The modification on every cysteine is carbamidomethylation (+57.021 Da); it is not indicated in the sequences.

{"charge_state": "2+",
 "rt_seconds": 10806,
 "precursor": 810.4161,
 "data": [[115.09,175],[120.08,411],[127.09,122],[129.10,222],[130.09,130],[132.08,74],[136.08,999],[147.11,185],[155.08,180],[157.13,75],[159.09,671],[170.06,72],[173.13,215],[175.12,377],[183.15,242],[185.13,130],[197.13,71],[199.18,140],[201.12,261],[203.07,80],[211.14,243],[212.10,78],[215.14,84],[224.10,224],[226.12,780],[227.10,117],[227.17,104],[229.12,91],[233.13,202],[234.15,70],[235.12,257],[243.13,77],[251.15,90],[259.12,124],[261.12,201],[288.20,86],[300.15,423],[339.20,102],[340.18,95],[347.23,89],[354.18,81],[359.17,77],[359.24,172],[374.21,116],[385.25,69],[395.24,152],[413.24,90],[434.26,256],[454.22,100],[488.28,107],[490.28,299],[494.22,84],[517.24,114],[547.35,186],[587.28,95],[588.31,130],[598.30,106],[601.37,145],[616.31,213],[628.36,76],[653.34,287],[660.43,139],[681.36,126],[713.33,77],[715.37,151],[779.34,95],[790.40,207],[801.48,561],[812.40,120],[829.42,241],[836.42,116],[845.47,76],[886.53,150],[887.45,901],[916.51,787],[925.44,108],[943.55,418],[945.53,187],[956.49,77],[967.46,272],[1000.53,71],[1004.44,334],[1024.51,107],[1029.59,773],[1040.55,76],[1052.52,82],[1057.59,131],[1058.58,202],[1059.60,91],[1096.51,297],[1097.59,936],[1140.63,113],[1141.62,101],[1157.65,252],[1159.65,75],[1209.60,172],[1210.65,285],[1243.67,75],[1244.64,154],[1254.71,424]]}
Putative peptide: SDYPQIDSLLEAIR, probability 0.99
PTMs: none | Calculated mass: 1618.8203 Da | Error: -1.6 ppm | Share of listed intensity explained: 24% | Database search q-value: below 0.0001 | Source protein: Putative malic enzyme (A0A3Q0KMA4) | Residues: 361-374 | Species: Schistosoma mansoni | Neutral mass: 1618.818 Da
Explained peaks:
136.08 imm(Y)
175.12 y1
203.07 b2
288.20 y2
339.20 int(PQI)
359.24 y3
488.28 y4
601.37 y5
801.48 y7
916.51 y8
1029.59 y9
1140.63 y10-NH3
1157.65 y10
1254.71 y11

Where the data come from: Source organism: Schistosoma mansoni. The proteins were cleaved with trypsin.